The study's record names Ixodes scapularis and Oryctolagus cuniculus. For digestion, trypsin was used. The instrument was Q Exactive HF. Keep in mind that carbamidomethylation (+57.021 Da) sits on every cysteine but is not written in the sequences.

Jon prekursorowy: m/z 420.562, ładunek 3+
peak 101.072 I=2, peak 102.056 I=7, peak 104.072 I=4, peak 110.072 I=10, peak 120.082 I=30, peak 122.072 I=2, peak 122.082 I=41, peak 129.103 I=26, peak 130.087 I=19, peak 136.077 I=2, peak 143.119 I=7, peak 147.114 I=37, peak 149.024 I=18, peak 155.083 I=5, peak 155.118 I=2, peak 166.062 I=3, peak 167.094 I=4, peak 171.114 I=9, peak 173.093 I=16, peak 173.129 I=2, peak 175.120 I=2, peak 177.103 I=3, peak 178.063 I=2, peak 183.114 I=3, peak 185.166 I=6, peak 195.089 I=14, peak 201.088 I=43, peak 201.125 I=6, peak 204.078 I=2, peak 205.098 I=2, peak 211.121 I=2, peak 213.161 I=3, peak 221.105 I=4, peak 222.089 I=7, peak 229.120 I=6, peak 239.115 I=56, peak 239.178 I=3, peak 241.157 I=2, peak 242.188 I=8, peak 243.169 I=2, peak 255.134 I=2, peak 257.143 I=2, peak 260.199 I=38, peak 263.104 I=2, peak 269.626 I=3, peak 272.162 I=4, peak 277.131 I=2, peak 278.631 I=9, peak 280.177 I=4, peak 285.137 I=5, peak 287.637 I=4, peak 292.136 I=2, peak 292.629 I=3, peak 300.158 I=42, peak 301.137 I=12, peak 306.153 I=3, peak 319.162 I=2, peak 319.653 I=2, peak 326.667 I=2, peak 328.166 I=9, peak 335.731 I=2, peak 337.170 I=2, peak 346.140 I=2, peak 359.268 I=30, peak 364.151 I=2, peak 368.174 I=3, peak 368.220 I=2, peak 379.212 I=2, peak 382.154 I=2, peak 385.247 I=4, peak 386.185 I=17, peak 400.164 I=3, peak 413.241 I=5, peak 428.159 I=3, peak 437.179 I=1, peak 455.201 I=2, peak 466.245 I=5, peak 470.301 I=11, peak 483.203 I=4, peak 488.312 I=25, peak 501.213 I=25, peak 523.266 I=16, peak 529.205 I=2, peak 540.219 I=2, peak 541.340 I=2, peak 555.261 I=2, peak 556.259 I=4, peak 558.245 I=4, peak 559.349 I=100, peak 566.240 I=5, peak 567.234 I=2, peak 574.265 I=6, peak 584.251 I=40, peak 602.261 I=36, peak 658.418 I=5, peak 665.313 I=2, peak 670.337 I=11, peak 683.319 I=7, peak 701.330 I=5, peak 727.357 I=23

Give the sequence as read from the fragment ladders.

Precursor neutral mass is 1258.664 Da (m/z 420.562, charge state 3+).

y-ion ladder, read starting at the C-terminus, from H2O plus a proton (19.018):
y1 147.114: +128.096 = K
y2 260.199: +113.085 = L/I
y3 359.268: +99.069 = V
y4 488.312: +129.044 = E
y5 559.349: +71.037 = A
y6 658.418: +99.069 = V
Interval from the last y ion to the full peptide (MH+): 601.25 = an unassigned stretch

b ions: N-terminus first, starting mass one proton (1.007):
b2 239.115: +238.108 = perhaps H + T (order unknown)
b3 386.185: +147.070 = F
b4 501.213: +115.028 = D
b5 602.261: +101.048 = T
b6 701.330: +99.069 = V

Reading, N- to C-terminus: <238.108>FDTVAEVLK (unresolved stretches are given as masses). Leu and Ile weigh the same, so both are written L.

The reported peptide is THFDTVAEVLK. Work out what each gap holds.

TH accounts for the 238.108 gap (calc. 238.107).
Calculated mass 1258.656 Da; observed 1258.664 Da.

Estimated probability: 0.99
Explained peaks:
y1	147.114
y2	260.199
y3	359.268
y4	488.312
y5	559.349
y5²⁺	280.177
y6	658.418
b2	239.115
b3	386.185
b4	501.213
b5	602.261
b6	701.330
y1-H2O	129.103
y1-NH3	130.087
y2-H2O	242.188
y2-NH3	243.169
y4-H2O	470.301
y5-H2O	541.340
b2-H2O	221.105
b3-H2O	368.174
b4-H2O	483.203
b5-H2O	584.251
b5-H2O²⁺	292.629
b6-H2O	683.319
a2	211.121
a5	574.265
internal-VA-CO	143.119
internal-VA	171.114
internal-AE-CO	173.093
internal-TV-CO	173.129
internal-TV-H2O	183.114
internal-VL-CO	185.166
internal-AE	201.088
internal-TV	201.125
internal-VL	213.161
internal-EV	229.120
internal-HF-CO	257.143
internal-FD	263.104
internal-TVA	272.162
internal-HF	285.137
internal-VAE	300.158
internal-FDT-H2O	346.140
internal-FDT	364.151
internal-HFD	400.164
internal-AEVL	413.241
imm. E	102.056
imm. H	110.072
imm. F	120.082